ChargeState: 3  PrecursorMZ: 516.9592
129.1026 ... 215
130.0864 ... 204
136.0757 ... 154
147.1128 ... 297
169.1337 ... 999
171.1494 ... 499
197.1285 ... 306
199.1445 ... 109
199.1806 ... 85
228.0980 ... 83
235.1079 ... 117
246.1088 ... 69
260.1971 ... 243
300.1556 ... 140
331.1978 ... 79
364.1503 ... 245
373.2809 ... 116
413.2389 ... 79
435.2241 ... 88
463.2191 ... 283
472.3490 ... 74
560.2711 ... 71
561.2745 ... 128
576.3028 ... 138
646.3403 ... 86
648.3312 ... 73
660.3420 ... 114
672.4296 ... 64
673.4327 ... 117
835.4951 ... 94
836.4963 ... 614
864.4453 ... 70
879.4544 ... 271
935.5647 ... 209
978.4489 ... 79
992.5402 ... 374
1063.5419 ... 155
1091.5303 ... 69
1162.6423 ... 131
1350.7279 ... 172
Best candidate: VVTSGIITDNPGLLK, carrying a sodium ion in place of a proton (+21.982 Da) at an undetermined site (90%)
Protein match: (R)-2-hydroxyglutaryl-CoA dehydratase subunit beta (hgdB, A0A0B7GRP3)
Residues: 235-249
Neutral mass: 1547.856 Da
Fragment assignments: y1-H2O at 129.1026, y1-NH3 at 130.0864, y1 at 147.1128, a2 at 171.1494, b2 at 199.1445, internal-TSG-H2O at 228.0980, internal-TSG at 246.1088, y2 at 260.1971, y3 at 373.2809, y8 at 879.4544, y9 at 992.5402, y11 at 1162.6423, y13 at 1350.7279

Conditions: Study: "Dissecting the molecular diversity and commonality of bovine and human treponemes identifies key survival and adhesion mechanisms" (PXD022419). Sample conditions: organism: Treponema phagedenis; material: cell pellet. Proteolysis was carried out with trypsin. Acquisition instrument: Q Exactive.